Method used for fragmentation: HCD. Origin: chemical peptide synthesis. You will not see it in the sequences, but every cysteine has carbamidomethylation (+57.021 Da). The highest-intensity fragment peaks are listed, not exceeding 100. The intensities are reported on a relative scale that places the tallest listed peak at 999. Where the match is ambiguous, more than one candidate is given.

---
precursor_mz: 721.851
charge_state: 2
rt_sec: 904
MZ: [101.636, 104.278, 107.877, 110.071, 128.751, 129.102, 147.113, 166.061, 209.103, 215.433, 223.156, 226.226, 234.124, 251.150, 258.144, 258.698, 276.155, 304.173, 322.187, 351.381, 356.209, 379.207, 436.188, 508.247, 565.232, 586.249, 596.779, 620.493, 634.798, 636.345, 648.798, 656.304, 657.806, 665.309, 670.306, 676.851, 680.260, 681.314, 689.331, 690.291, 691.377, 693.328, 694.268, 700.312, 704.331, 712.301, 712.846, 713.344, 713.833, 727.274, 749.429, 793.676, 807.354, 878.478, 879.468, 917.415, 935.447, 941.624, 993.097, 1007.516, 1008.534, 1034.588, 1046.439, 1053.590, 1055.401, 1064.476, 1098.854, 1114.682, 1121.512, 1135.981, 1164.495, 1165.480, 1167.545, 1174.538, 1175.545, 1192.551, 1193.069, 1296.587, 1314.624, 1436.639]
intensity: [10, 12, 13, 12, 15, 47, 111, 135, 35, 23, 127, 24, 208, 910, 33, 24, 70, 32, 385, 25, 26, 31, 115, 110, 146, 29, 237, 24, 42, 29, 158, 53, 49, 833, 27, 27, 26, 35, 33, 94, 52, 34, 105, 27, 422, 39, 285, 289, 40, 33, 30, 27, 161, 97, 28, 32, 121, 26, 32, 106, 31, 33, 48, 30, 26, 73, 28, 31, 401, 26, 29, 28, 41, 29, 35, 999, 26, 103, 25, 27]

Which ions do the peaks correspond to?
y1 147.113, y2 276.155, y3 436.188, y4 565.232, y5 694.268, y6 807.354, y7 935.447, y9 1121.512, y10 1192.551, y10^2 596.779, y11^2 665.309, b2 251.150, b3 322.187, b4 379.207, b5 508.247, b6 636.345, b7 749.429, b8 878.478, b9 1007.516, b10 1167.545, b11 1296.587, b11^2 648.798, y1-H2O 129.102, y2-H2O 258.144, y10-H2O 1174.538, y11-H2O^2 656.304, b3-H2O 304.173, a2 223.156, precursor-H2O^2 712.846, int(HA) 209.103, Imm-H 110.071, precursor-H2O^2 isotope 713.344, y10-H2O isotope 1175.545

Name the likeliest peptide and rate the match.
#1 LHAGEKLEECEK (prob. 0.99)

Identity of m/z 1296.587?
Identity of m/z 1296.587: b11 - the first 11 residues (LHAGEKLEECE), charge 1+.

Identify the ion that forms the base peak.
m/z 1192.551 is identified as y10, representing the last 10 residues (AGEKLEECEK), charge 1+.

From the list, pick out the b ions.
b2, b3, b4, b5, b6, b7, b8, b9, b10 and b11.